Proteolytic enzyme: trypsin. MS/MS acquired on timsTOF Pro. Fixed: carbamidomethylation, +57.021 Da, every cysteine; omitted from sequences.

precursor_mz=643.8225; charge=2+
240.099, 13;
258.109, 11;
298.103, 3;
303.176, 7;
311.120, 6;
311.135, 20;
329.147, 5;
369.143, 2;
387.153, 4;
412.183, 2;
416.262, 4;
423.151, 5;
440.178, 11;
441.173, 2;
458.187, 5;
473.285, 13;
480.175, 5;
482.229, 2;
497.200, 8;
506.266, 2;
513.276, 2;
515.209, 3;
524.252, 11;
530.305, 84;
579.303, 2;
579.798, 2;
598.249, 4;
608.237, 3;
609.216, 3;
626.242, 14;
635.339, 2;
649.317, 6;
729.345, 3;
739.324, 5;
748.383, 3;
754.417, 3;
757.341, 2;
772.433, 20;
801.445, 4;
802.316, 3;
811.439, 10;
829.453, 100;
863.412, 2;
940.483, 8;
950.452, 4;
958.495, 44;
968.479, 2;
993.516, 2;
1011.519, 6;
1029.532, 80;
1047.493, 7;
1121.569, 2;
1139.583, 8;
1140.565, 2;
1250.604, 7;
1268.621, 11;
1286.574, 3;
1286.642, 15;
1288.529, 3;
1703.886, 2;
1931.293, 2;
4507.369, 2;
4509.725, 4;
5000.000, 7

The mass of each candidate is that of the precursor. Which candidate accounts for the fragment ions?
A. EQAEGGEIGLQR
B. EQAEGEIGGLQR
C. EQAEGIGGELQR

B (EQAEGEIGGLQR).

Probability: 99%
Fragment ions: 303.176 y2 | 416.262 y3 | 473.285 y4 | 530.305 y5 | 772.433 y7 | 829.453 y8 | 958.495 y9 | 1029.532 y10 | 579.303 y11^2 | 258.109 b2 | 329.147 b3 | 458.187 b4 | 515.209 b5 | 757.341 b7 | 513.276 y5-17 | 754.417 y7-18 | 811.439 y8-18 | 940.483 y9-18 | 1011.519 y10-18 | 506.266 y10-18^2 | 1139.583 y11-18 | 1140.565 y11-17 | 240.099 b2-18 | 311.135 b3-18 | 440.178 b4-18 | 497.200 b5-18 | 626.242 b6-18 | 739.324 b7-18 | 729.345 a7 | 1286.642 prec | 387.153 AEGE internal